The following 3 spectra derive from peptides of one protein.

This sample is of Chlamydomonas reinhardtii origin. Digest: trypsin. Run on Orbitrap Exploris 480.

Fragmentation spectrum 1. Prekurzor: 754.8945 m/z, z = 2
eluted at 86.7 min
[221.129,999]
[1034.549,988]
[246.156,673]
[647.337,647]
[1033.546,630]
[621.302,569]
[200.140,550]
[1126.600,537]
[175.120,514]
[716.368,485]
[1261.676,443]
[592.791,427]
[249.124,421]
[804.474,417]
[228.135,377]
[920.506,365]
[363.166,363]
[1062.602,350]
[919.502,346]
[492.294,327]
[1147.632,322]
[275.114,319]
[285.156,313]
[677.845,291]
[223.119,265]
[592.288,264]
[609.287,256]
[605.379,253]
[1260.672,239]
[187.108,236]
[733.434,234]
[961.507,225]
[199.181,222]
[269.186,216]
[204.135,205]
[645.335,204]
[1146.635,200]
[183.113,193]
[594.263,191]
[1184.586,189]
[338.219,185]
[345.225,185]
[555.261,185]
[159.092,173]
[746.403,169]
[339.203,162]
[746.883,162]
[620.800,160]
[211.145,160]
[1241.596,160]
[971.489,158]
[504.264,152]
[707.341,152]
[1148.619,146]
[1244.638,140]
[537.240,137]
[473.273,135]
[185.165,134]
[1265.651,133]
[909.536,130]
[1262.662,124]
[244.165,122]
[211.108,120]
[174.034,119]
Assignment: TFNLNDAQIFVAR
Posterior probability: 99%
Fragment annotation: {"y1": 175.120, "a2": 221.129, "y2": 246.156, "b2": 249.124, "y3": 345.225, "b3": 363.166, "y4": 492.294, "y5": 605.379, "y6": 733.434, "y7": 804.474, "y8": 919.502, "y8 13C": 920.506, "y9": 1033.546, "y10": 1146.635, "y11": 1260.672}

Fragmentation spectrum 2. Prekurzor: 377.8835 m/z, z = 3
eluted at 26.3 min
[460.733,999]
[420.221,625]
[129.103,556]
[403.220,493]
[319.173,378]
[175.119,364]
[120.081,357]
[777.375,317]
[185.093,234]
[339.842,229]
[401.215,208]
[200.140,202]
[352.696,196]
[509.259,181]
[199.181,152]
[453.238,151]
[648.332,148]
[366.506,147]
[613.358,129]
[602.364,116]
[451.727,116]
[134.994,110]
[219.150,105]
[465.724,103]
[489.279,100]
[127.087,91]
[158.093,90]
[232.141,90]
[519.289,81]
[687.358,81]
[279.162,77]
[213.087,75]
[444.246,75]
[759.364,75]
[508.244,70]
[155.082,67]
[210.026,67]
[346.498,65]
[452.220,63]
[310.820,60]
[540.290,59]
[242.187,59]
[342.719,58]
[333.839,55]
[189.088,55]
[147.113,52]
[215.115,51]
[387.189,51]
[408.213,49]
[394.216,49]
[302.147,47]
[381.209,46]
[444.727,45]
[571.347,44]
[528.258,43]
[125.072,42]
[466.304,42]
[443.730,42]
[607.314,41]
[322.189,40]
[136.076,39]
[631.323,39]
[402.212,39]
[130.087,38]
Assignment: LLKEEVTSGR
Posterior probability: 99%
Fragment annotation: {"y1-NH3": 158.093, "y1": 175.119, "a2": 199.181, "y2-NH3": 215.115, "y2": 232.141, "y3-NH3": 302.147, "y3": 319.173, "internal-KEE": 387.189, "y4-H2O": 402.212, "y4": 420.221, "y8-NH3++": 444.727, "y8++": 453.238, "b4-H2O": 466.304, "y5": 519.289, "b5": 613.358, "y6": 648.332, "y7-H2O": 759.364, "y7": 777.375}

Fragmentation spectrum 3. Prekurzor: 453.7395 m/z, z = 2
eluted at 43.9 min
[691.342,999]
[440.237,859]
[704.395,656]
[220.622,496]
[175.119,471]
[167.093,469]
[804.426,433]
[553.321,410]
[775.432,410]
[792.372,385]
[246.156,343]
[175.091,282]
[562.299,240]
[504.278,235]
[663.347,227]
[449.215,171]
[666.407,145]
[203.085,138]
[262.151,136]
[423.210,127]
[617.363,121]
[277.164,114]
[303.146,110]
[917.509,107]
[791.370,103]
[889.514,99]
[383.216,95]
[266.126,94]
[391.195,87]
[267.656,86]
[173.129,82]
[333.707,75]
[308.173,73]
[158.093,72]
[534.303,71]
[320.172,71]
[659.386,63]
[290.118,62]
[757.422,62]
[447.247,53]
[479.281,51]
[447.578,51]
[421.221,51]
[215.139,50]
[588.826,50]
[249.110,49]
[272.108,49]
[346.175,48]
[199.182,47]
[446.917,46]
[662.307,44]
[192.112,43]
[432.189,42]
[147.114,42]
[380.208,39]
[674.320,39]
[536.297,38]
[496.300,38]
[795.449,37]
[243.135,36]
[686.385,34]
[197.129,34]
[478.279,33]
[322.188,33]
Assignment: MASLLESR
Posterior probability: 99%
Fragment annotation: {"y1-NH3": 158.093, "a2": 175.091, "y1": 175.119, "b2": 203.085, "y2": 262.151, "b3-H2O": 272.108, "b3": 290.118, "y3": 391.195, "y4": 504.278, "y5": 617.363, "y6-H2O": 686.385, "y6": 704.395, "y7-H2O": 757.422, "y7": 775.432}

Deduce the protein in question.
Uncharacterized protein (CHLRE_10g452450v5, A0A2K3DB95).

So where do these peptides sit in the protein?
TFNLNDAQIFVAR (279-291), LLKEEVTSGR (470-479), MASLLESR (516-523).

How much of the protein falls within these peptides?
Covered: 31 of 1046 residues = 3%.